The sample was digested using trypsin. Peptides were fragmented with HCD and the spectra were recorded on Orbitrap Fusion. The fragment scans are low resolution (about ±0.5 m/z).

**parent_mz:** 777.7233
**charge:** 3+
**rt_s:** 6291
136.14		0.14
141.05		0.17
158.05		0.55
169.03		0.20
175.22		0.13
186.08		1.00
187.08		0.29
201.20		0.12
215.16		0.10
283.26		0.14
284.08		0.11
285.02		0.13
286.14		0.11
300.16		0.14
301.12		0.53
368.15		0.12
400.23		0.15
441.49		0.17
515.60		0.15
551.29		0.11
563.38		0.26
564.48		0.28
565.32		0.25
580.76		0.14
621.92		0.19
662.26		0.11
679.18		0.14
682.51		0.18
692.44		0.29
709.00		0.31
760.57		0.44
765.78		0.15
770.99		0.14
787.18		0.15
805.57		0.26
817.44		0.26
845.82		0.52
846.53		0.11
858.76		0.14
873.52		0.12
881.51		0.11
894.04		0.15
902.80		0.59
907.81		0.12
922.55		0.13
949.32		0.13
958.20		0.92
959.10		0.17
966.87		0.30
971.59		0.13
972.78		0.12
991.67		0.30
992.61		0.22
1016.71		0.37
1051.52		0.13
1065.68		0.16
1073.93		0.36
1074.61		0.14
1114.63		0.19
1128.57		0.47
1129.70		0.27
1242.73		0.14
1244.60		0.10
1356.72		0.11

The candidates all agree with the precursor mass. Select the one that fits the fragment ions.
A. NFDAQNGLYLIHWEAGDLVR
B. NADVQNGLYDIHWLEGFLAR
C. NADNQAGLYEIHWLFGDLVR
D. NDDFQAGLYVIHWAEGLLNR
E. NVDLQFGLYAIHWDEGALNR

It is B, NADVQNGLYDIHWLEGFLAR. b and y ions with a match: 3 for A, 17 for B, 7 for C, 5 for D and 3 for E.

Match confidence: high, 99%
Annotated peaks: 186.08 b2; 902.80 y15++; 158.05 a2; 301.12 b3; 845.82 y14++; 1128.57 y9; 760.57 y12++; 1073.93 y18++; 966.87 y16++; 991.67 y8; 692.44 y6; 1129.70 y9 M+1; 563.38 y5; 805.57 y7; 992.61 y8 M+1; 169.03 b2-NH3; 400.23 b4; 136.14 immonium Y; 679.18 y11++; 175.22 y1; 1356.72 y11